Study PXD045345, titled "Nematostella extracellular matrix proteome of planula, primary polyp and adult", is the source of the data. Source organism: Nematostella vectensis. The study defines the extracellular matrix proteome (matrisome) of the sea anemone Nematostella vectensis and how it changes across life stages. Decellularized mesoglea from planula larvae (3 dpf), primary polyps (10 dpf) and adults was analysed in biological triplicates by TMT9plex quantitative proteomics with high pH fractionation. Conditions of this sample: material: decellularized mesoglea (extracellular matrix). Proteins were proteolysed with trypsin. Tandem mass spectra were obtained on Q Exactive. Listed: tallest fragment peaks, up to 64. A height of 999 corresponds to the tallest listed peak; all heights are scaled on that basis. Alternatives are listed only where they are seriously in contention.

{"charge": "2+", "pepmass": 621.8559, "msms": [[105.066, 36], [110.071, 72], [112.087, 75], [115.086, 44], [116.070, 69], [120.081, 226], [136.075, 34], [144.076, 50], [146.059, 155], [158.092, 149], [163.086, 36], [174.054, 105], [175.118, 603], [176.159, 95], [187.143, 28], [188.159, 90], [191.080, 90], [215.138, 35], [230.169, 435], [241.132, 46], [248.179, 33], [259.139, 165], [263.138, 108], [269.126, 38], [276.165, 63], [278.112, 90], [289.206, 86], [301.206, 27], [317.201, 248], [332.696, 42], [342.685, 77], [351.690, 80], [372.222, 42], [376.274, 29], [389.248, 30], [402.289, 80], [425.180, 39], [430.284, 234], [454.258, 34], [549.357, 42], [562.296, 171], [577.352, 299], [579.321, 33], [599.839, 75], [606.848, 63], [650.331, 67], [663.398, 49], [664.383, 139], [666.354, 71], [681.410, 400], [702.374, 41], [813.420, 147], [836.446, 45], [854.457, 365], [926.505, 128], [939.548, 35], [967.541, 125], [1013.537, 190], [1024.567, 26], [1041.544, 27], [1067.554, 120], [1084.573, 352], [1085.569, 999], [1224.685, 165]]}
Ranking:
1. [+229.1629]-SIFSW[+3.9949]LTR (highly likely, 90%)
Modified residues: a TMT 6/10/11-plex tag on the N-terminus and oxidation to kynurenine on W5; Chemical formula: C55[13C]4H92N13[15N]O15; Calculated mass: 1241.6971 Da; Precursor mass error: +0.1 ppm; Share of listed intensity explained: 52%; Bonds covered: 7 of 7; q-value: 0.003; From protein: Proteasome subunit beta (NEMVEDRAFT_v1g167347, A7S7D6); Residues: 130-137; Protein's organism: Nematostella vectensis; Observed mass: 1241.697 Da
Fragment assignments: 175.118 = y1 +R; 276.165 = y2 +T; 389.248 = y3 +L; 579.321 = y4 +W[+3.9949]; 666.354 = y5 +S; 813.420 = y6 +F; 926.505 = y7 +I; 317.201 = b1 +[+229.1629]-S; 430.284 = b2 +I; 577.352 = b3 +F; 664.383 = b4 +S; 854.457 = b5 +W[+3.9949]; 967.541 = b6 +L; 158.092 = y1-NH3; 259.139 = y2-NH3; 372.222 = y3-NH3; 562.296 = y4-NH3; 836.446 = b5-H2O; 289.206 = a1; 402.289 = a2; 549.357 = a3; 939.548 = a6; 187.143 = internal LT-CO; 215.138 = internal LT; 278.112 = internal SW[+3.9949]; 425.180 = internal FSW[+3.9949]; 112.087 = imm R-NH3; 120.081 = imm F; 230.169 = cleaved tag